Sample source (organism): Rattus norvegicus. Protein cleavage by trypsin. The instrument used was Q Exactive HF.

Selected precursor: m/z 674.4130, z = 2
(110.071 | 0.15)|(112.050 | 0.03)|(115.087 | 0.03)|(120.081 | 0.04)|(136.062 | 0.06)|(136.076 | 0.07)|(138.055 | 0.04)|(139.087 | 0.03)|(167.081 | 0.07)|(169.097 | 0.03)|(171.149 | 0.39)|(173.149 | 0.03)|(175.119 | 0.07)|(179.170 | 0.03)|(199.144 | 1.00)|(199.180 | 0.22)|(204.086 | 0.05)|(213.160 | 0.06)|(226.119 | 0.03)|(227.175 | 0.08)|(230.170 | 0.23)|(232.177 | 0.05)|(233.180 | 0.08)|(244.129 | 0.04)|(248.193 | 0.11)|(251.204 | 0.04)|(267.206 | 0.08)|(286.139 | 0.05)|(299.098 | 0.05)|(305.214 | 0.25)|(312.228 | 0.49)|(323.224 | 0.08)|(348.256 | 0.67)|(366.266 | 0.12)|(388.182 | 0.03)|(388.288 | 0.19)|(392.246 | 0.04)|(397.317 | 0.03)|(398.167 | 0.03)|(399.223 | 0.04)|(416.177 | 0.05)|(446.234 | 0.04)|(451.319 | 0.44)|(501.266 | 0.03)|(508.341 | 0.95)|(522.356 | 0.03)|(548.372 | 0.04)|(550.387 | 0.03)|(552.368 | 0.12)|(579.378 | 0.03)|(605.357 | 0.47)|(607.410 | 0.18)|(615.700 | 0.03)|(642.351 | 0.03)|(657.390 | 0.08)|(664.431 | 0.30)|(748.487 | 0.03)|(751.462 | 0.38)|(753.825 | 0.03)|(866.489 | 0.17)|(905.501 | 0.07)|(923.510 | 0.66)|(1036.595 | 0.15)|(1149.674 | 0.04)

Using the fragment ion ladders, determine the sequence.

With a charge of 2+, the precursor at m/z 674.4130 amounts to 1346.811 Da as a neutral molecule.

y ladder from the C-terminus, baseline water + proton = 19.018:
y1 451.319: +432.301 = K(+304.21)
y2 508.341: +57.022 = G
y3 607.410: +99.069 = V
y4 664.431: +57.021 = G
y5 751.462: +87.031 = S
y6 866.489: +115.027 = D
y7 923.510: +57.021 = G
y8 1036.595: +113.085 = L/I
y9 1149.674: +113.079 = L/I
MH+ exceeds the last y ion by 198.14, corresponding to a gap consistent with V + V

With a proton (1.007) as the starting point, the b ladder from the N-terminus reads:
b2 199.144: +198.137 = a gap consistent with V + V
b3 312.228: +113.084 = L/I

From these steps alone: <gap 198.137>LLGDSGVGK[TMTpro]. L = Leu or Ile.

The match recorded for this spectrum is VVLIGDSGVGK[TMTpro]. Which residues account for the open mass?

VV weighs 198.137, for the gap of 198.137.
Peptide mass: 1346.809 Da (calculated).

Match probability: 0.99
Fragment assignments:
451.319 → y1
508.341 → y2
607.410 → y3
664.431 → y4
751.462 → y5
866.489 → y6
923.510 → y7
1036.595 → y8
1149.674 → y9
199.144 → b2
312.228 → b3
905.501 → y7-18
171.149 → a2
199.180 → internal-LI-28
213.160 → internal-VL
226.119 → internal-SGV-18
227.175 → internal-LI
244.129 → internal-SGV
286.139 → internal-IGD
399.223 → internal-LIGD
305.214 → cleaved tag